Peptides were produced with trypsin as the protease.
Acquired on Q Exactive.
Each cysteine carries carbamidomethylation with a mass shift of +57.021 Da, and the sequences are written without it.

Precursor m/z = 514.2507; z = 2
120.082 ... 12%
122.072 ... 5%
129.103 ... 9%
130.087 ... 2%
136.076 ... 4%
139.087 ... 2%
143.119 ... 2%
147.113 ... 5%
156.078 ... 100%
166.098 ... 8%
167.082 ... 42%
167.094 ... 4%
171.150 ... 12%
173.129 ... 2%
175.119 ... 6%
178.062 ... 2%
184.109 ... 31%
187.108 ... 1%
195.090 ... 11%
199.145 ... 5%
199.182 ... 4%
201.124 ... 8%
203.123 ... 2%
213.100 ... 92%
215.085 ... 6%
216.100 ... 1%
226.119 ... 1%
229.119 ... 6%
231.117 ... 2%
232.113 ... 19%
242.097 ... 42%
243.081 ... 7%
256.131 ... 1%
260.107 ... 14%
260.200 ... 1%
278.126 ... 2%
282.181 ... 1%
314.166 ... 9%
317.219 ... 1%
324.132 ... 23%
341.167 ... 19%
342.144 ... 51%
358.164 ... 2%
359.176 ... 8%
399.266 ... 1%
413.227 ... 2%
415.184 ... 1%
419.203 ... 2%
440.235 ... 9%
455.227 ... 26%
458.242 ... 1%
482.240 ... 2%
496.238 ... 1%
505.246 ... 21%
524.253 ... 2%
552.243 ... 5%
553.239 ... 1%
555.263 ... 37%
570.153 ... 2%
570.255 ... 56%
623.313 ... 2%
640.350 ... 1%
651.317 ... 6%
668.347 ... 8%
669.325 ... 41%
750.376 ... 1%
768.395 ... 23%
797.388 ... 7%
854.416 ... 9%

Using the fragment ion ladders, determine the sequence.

The precursor at m/z 514.2507 with charge 2+ has a neutral mass of 1026.487 Da.

Starting from water plus a proton (19.018), the y series reads from the C-terminus:
y1 156.078: +137.060 = H
y2 213.100: +57.022 = G
y3 342.144: +129.044 = E
y4 455.227: +113.083 = L/I
y5 570.255: +115.028 = D
y6 669.325: +99.070 = V
y7 768.395: +99.070 = V
Last y ion to whole peptide (MH+): 259.10 = a gap that fits C(+57.02) + V, or M + Q (order open)

b ions read from the N-terminal end; the starting point is a proton (1.007):
b2 260.107: +259.100 = a gap that fits C(+57.02) + V, or M + Q (order open)
b3 359.176: +99.069 = V
b4 458.242: +99.066 = V

These steps get as far as [259.100 Da]VVDLEGH, leaving the gaps open. Any L could be I.

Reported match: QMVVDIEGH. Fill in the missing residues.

The gap of 259.100 is QM, calculated 259.099.
Whole peptide: calculated 1026.480 Da, measured 1026.487.

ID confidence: 0.99
Matched peaks: [(156.078, "y1+"), (171.150, "int(VV-CO)"), (195.090, "y2-H2O+"), (199.145, "int(VV)"), (201.124, "int(DI-CO)"), (203.123, "int(MV-CO)"), (213.100, "y2+"), (229.119, "int(DI)"), (231.117, "int(MV)"), (232.113, "a2+"), (242.097, "b2-H2O+"), (243.081, "b2-NH3+"), (260.107, "b2+"), (324.132, "y3-H2O+"), (341.167, "b3-H2O+"), (342.144, "y3+"), (358.164, "int(DIE)"), (359.176, "b3+"), (415.184, "int(DIEG)"), (440.235, "b4-H2O+"), (455.227, "y4+"), (458.242, "b4+"), (505.246, "precursor-H2O++"), (552.243, "y5-H2O+"), (555.263, "b5-H2O+"), (570.255, "y5+"), (651.317, "y6-H2O+"), (668.347, "b6-H2O+"), (669.325, "y6+"), (750.376, "y7-H2O+"), (768.395, "y7+"), (797.388, "b7-H2O+"), (854.416, "b8-H2O+")]